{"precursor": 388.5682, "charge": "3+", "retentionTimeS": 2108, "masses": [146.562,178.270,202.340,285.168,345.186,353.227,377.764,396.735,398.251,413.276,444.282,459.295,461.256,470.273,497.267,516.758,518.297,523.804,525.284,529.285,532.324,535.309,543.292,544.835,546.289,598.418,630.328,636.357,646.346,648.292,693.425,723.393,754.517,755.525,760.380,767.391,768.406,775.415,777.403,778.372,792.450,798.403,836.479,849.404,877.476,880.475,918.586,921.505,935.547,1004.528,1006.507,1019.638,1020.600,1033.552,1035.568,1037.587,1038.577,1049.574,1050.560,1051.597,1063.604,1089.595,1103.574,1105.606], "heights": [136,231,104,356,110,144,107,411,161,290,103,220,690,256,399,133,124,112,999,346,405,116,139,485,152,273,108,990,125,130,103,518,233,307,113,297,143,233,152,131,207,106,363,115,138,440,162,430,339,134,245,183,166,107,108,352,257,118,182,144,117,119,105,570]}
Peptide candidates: {"ETYRRIVKV": "99%"}
Mods: none
Molecular formula: C52H90N16O14
Precursor error: +0.5 ppm
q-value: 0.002
What each peak is: 723.393 -> c(5), 532.324 -> c(8)^2, 836.479 -> c(6), 935.547 -> c(7), 755.525 -> z(6)+H, 598.418 -> z(5), 754.517 -> z(6), 459.295 -> z(7)^2, 1019.638 -> z(8)+H, 918.586 -> z(7)+H, 377.764 -> z(6)^2

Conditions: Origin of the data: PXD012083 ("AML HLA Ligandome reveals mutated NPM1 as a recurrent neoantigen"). Taxonomy: Homo sapiens. The sample: clinical group: acute myeloid leukemia; extract: HLA-bound peptides (immunoprecipitation). Which protease was used? None; the peptides were measured undigested. Precursors were fragmented using EThcD.